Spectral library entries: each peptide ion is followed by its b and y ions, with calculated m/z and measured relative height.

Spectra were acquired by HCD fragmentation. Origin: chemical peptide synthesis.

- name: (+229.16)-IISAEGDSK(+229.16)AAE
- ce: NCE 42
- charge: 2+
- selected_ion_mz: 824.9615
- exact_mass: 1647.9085
m/z (Th)	Height [%]	annotation
343.254	100	b1
456.338	43	b2
543.370	33	b3
614.407	14	b4
647.393	11	y4
680.398	8	b9^2
715.916	3	b10^2
734.425	39	y5
743.450	16	b5
751.435	1	b11^2
800.472	4	b6
849.452	3	y6
906.473	13	y7
915.498	24	b7
1002.531	5	b8
1035.516	6	y8
1106.553	5	y9
1193.585	9	y10
1306.669	7	y11

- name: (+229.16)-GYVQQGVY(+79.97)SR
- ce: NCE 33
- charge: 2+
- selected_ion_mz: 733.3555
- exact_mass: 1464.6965
m/z (Th)	Height [%]	annotation
175.119	83	y1
262.151	20	y2
287.192	51	b1
450.255	100	b2
505.181	33	y3
549.323	98	b3
604.249	15	y4
661.271	77	y5
677.382	77	b4
805.441	71	b5
862.462	48	b6
961.530	67	b7
1016.456	41	y8
1179.519	20	y9
1204.560	11	b8
1291.592	25	b9

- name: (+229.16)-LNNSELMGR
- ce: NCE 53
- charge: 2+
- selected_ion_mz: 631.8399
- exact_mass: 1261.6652
m/z (Th)	Height [%]	annotation
175.119	100	y1
232.140	29	y2
343.254	70	b1
363.181	24	y3
457.297	75	b2
476.265	25	y4
571.340	68	b3
605.308	5	y5
658.372	36	b4
787.415	33	b5

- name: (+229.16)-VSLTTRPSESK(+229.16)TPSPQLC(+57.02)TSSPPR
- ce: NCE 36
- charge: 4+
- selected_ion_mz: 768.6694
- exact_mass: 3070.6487
m/z (Th)	Height [%]	annotation
175.119	34	y1
272.172	9	y2
329.239	28	b1
369.224	38	y3
416.271	10	b2
444.279	61	b6^2
456.257	23	y4
529.355	14	b3
543.289	31	y5
548.994	13	b11^3
571.785	36	y10^2
582.677	35	b12^3
600.843	18	b9^2
630.402	26	b4
644.039	84	b14^3
644.359	98	b10^2
676.389	14	b15^3
719.076	100	b16^3
756.770	57	b17^3
804.367	77	y7
810.114	27	b18^3
843.796	15	b19^3
872.807	24	b20^3
901.818	42	b21^3
915.146	23	y23^3
917.451	55	y8
936.496	27	y15^2
965.554	33	b14^2
966.520	44	b23^3
1044.533	10	y17^2
1045.510	24	y9
1078.110	18	b16^2
1093.060	49	y18^2
1142.562	64	y10
1229.594	11	y11
1326.647	37	y12

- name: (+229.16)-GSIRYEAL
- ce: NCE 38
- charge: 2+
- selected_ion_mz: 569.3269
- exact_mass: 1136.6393
m/z (Th)	Height [%]	annotation
132.102	34	y1
203.139	33	y2
287.192	9	b1
322.208	68	b4^2
374.224	29	b2
403.740	10	b5^2
468.261	100	b6^2
487.308	37	b3
503.780	28	b7^2
651.346	7	y5
764.430	6	y6
851.462	6	y7
935.515	2	b6

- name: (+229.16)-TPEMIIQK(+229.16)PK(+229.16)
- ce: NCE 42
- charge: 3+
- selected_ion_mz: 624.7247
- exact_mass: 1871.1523
m/z (Th)	Height [%]	annotation
331.218	60	b1
376.276	32	y1
415.797	5	y3^2
473.328	100	y2
479.826	7	y4^2
536.368	10	y5^2
557.313	24	b3
592.910	3	y6^2
658.430	7	y7^2
688.354	24	b4
700.423	5	b8^2
722.952	2	y8^2
771.478	14	y9^2
801.438	15	b5
830.586	8	y3
914.522	8	b6
958.645	6	y4
1042.580	6	b7
1071.729	6	y5

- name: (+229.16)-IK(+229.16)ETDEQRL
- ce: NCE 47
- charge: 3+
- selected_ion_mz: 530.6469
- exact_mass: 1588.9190
m/z (Th)	Height [%]	annotation
132.102	9	y1
288.203	10	y2
343.254	32	b1
350.760	16	b2^2
415.281	26	b3^2
416.262	50	y3
465.805	12	b4^2
523.318	100	b5^2
545.304	41	y4
587.840	20	b6^2
624.343	9	y8^2
651.869	9	b7^2
761.379	9	y6
1045.629	1	b5

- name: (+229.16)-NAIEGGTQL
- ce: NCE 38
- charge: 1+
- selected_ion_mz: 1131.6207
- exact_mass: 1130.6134
m/z (Th)	Height [%]	annotation
260.160	1	y2
344.213	55	b1
415.250	100	b2
528.334	45	b3
657.377	30	b4
714.398	12	b5
771.420	11	b6
872.468	6	b7
1000.526	3	b8

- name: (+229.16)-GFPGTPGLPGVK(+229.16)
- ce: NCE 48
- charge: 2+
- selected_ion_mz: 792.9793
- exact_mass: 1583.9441
m/z (Th)	Height [%]	annotation
287.192	100	b1
376.276	43	y1
434.260	69	b2
475.344	10	y2
531.313	4	b3
532.366	13	y3
588.334	19	b4
629.418	82	y4
689.382	17	b5
742.502	3	y5
799.524	3	y6
843.456	12	b7
896.577	8	y7